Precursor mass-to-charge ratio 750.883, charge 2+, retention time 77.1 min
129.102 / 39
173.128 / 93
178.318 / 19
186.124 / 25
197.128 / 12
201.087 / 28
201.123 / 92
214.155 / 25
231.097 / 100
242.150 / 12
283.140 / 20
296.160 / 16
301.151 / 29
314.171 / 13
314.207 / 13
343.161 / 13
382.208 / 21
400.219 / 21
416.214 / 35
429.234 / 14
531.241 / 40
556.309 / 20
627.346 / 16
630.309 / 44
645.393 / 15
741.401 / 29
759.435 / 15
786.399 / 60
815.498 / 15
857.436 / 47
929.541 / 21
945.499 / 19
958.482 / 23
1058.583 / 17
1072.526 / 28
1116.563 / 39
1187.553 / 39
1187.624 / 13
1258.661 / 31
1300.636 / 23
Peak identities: {"231.10": "y2", "416.21": "y4", "531.24": "y5", "630.31": "y6", "786.40": "y8", "857.44": "y9", "958.48": "y10", "1072.53": "y11", "1187.55": "y12", "1300.64": "y13", "201.12": "b2", "314.21": "b3", "429.23": "b4", "173.13": "a2", "186.12": "GK internal", "301.15": "DGK internal", "314.17": "VVD internal", "343.16": "LDN internal", "400.22": "VDGK internal"}
Likeliest peptide: SLLDNTAGVVDGKPD (prob. 0.75); SLIDNTAGVVDGKPD (prob. 0.25)
Likely interfering peptide: QLAEENGINLASIK, 2+, precursor 750.41. Ions: b2 242.15, y6 645.39, y8 815.50, y9 929.54, y10 1058.58, y11 1187.62, y12 1258.66

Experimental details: Conditions of this sample: organism: Homo sapiens; method: Orbitrap Fusion Lumos, trypsin digest, EThcD. Protease for the digest: trypsin. The peptide ions were fragmented by HCD.